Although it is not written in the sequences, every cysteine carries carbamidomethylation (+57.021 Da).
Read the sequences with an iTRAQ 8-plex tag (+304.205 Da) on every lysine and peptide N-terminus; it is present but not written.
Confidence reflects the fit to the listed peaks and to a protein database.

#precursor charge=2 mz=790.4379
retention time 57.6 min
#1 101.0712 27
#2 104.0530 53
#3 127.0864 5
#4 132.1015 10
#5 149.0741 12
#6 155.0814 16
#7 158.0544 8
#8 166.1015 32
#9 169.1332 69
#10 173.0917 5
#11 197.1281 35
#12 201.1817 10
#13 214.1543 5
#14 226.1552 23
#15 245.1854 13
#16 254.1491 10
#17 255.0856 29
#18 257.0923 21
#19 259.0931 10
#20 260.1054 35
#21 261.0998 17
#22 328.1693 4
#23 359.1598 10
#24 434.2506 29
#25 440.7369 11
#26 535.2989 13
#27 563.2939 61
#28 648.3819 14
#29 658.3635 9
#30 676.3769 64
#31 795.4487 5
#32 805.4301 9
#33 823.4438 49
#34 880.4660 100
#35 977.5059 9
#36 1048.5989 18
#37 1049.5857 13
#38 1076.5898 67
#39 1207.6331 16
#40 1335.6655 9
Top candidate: EEIFGPVMQIL
Confidence in the match: 99%
PTMs: only the fixed ones | Formula: C66[13C]7H118N15[15N]O20S | Calculated mass: 1578.8634 Da | Error: -1.4 ppm | Share of listed intensity explained: 76% | Cleavages seen: 10 of 10 | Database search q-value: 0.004
Fragment assignments:
- 101.0712: immonium Q
- 104.0530: immonium M
- 127.0864: int GP-CO
- 132.1015: y1
- 155.0814: int GP
- 169.1332: int PV-CO
- 197.1281: int PV
- 245.1854: y2
- 254.1491: int GPV
- 260.1054: int MQ
- 328.1693: int PVM
- 434.2506: b1
- 535.2989: a2
- 563.2939: b2
- 648.3819: a3
- 658.3635: b3-H2O
- 676.3769: b3
- 795.4487: a4
- 805.4301: b4-H2O
- 823.4438: b4
- 880.4660: b5
- 977.5059: b6
- 1076.5898: b7
- 1207.6331: b8
- 1335.6655: b9

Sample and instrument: Proteolysis was carried out with trypsin. Spectrometer: Q Exactive.